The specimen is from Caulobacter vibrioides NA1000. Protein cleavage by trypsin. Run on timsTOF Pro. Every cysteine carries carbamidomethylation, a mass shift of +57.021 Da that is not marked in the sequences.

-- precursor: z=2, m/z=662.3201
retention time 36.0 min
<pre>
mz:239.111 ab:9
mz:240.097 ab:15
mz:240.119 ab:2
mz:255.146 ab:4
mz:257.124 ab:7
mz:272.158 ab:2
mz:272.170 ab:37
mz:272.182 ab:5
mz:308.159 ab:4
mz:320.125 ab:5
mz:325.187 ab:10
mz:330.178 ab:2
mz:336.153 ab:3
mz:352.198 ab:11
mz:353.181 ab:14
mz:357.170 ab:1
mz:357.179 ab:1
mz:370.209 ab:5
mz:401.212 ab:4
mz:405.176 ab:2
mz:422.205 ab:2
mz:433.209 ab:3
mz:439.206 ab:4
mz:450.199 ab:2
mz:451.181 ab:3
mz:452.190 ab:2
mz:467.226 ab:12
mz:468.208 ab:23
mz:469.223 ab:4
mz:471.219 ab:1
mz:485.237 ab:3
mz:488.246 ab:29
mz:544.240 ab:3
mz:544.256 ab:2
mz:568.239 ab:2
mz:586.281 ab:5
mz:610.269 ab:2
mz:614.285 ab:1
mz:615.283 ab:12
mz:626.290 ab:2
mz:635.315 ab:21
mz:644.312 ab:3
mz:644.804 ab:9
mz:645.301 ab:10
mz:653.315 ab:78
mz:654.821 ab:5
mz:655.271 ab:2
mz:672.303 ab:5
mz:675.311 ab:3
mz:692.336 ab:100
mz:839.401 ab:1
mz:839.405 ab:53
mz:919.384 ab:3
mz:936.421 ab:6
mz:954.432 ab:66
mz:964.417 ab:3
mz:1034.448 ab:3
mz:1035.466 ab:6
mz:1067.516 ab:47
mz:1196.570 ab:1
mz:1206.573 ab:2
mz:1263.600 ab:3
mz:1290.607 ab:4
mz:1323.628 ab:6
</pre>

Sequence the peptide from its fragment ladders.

The precursor sits at m/z 662.3201 with charge 2+, so the neutral mass is 1322.626 Da.

y series, C-terminal residue first, counted from water plus a proton (19.018):
y2 272.170: +253.152 = a gap, perhaps P + R
y3 401.212: +129.042 = E
y4 488.246: +87.034 = S
y5 635.315: +147.069 = F
y6 692.336: +57.021 = G
y7 839.405: +147.069 = F
y8 954.432: +115.027 = D
y9 1067.516: +113.084 = L/I
MH+ minus the last y ion: 256.12 = a mass that would fit Q + Q

b ladder as read from the N-terminus, with a proton (1.007) as the base:
b2 257.124: +256.117 = a mass that would fit Q + Q
b3 370.209: +113.085 = L/I
b4 485.237: +115.028 = D

From these steps alone: <gap 256.117>LDFGFSE<gap 253.152>. L stands for leucine or isoleucine, which have the same mass.

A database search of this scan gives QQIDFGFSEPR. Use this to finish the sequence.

QQ weighs 256.117, for the gap of 256.117.
PR weighs 253.154, for the gap of 253.152.
Whole peptide: calculated 1322.626 Da, measured 1322.626.

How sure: almost certain
Ion assignments: y6 692.34; precursor-H2O++ 653.32; y8 954.43; y7 839.41; y9 1067.52; y2 272.17; y4 488.25; b4-NH3 468.21; y5 635.32; b2-NH3 240.10; b3-NH3 353.18; b4-H2O 467.23; b5-NH3 615.28; b3-H2O 352.20; b2-H2O 239.11; b2 257.12; precursor 1323.63; y8-H2O 936.42; int(DFG) 320.13; b6-NH3 672.30; b3 370.21; y3 401.21; y2-NH3 255.15; int(IDFG) 433.21; y6-NH3 675.31; b4 485.24; int(QID) 357.18; y4-NH3 471.22